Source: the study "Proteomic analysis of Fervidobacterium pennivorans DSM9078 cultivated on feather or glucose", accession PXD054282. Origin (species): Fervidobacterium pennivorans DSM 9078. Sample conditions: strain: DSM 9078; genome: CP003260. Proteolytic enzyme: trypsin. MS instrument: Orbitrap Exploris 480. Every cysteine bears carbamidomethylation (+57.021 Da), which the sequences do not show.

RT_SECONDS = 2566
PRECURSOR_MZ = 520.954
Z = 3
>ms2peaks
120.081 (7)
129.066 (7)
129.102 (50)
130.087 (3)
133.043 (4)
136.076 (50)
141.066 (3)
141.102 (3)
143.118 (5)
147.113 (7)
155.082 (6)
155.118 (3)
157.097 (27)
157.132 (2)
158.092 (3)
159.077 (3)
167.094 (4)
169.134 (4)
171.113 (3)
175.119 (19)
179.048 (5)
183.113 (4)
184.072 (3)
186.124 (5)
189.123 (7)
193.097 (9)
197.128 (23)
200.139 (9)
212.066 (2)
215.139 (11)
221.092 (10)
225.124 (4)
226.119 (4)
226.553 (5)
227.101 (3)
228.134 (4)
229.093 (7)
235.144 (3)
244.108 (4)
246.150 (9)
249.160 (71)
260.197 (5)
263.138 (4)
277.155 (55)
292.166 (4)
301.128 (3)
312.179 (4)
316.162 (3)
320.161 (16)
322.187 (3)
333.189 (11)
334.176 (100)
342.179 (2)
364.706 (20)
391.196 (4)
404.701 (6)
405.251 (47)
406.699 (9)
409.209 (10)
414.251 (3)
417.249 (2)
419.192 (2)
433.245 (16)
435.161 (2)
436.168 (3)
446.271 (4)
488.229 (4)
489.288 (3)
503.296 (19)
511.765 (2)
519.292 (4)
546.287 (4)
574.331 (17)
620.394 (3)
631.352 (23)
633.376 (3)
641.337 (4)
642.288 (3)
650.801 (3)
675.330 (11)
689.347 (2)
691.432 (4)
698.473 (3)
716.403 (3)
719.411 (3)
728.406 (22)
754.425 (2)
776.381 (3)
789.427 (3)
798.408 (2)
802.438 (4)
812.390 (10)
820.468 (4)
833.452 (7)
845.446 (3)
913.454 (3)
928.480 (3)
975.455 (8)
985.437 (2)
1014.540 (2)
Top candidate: GKGLYLSNPGAGIGTR
Est. probability: 99%
Modified residues: none
Chemical formula: C68H113N21O21
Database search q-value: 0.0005
Observed mass: 1559.840 Da
Fragment ions:
136.076 imm Y
158.092 y1-NH3
175.119 y1
186.124 b2
226.119 b3-NH3
228.134 internal-GIG
316.162 y3-NH3
333.189 y3
334.176 internal-GLY
364.706 y8^2
446.271 y4
503.296 y5
519.292 b5
574.331 y6
631.352 y7
719.411 b7
728.406 y8
833.452 b8